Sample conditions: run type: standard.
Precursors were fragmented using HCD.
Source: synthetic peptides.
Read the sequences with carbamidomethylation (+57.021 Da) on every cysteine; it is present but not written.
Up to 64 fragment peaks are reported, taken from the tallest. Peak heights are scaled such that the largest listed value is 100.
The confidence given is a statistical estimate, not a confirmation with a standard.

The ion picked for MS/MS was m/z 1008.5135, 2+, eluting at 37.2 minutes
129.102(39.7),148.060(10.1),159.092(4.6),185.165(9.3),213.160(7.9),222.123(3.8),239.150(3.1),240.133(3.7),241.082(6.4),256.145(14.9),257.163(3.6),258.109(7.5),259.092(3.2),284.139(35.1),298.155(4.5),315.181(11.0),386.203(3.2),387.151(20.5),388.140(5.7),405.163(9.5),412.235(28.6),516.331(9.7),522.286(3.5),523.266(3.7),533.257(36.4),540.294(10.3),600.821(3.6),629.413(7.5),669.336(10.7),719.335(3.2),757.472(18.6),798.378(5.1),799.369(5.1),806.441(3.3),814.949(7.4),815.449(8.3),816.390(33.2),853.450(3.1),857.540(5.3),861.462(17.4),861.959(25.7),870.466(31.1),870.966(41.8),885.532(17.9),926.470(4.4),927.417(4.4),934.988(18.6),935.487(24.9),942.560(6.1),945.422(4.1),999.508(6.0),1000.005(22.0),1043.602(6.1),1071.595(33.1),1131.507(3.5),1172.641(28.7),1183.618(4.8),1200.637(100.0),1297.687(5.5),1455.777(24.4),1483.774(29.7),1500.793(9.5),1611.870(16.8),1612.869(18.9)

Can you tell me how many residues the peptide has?
Residue count: 16.

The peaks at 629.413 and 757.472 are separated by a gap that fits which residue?
Taking the difference yields 128.059, in agreement with glutamine (Q), residue mass 128.059.

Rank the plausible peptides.
VIFRLQQGEEPWKQEE
ID confidence: 99%

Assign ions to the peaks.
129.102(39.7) [unknown],148.060(10.1) [y1],159.092(4.6) [immonium W],185.165(9.3) [a2],213.160(7.9) [b2],222.123(3.8) [unknown],239.150(3.1) [unknown],240.133(3.7) [unknown],241.082(6.4) [unknown],256.145(14.9) [internal-PW-CO],257.163(3.6) [internal-KQ],258.109(7.5) [internal-QE],259.092(3.2) [y2-H2O],284.139(35.1) [internal-PW],298.155(4.5) [unknown],315.181(11.0) [internal-WK],386.203(3.2) [internal-KQE],387.151(20.5) [y3-H2O],388.140(5.7) [y3-NH3],405.163(9.5) [y3],412.235(28.6) [internal-PWK],516.331(9.7) [b4],522.286(3.5) [unknown],523.266(3.7) [unknown],533.257(36.4) [y4],540.294(10.3) [internal-PWKQ],600.821(3.6) [b10++],629.413(7.5) [b5],669.336(10.7) [internal-PWKQE],719.335(3.2) [y5],757.472(18.6) [b6],798.378(5.1) [y6-H2O],799.369(5.1) [y6-NH3],806.441(3.3) [b13++],814.949(7.4) [unknown],815.449(8.3) [unknown],816.390(33.2) [y6],853.450(3.1) [unknown],857.540(5.3) [a7],861.462(17.4) [b14-H2O++],861.959(25.7) [b14-NH3++],870.466(31.1) [b14++],870.966(41.8) [b14++ 13C],885.532(17.9) [b7],926.470(4.4) [b15-NH3++],927.417(4.4) [y7-H2O],934.988(18.6) [b15++],935.487(24.9) [b15++ 13C],942.560(6.1) [b8],945.422(4.1) [y7],999.508(6.0) [precursor-H2O++],1000.005(22.0) [precursor-NH3++],1043.602(6.1) [a9],1071.595(33.1) [b9],1131.507(3.5) [y9],1172.641(28.7) [a10],1183.618(4.8) [b10-NH3],1200.637(100.0) [b10],1297.687(5.5) [b11],1455.777(24.4) [a12],1483.774(29.7) [b12],1500.793(9.5) [unknown],1611.870(16.8) [b13],1612.869(18.9) [b13 13C]

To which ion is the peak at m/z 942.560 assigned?
m/z 942.560 is due to b8, that is, the first 8 residues (VIFRLQQG), charge 1+.

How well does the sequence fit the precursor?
+0.6 ppm, based on a calculated m/z of 1008.5129.

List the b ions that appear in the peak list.
b2, b4, b5, b6, b7, b8, b9, b10, b11, b12, b13, b14 and b15.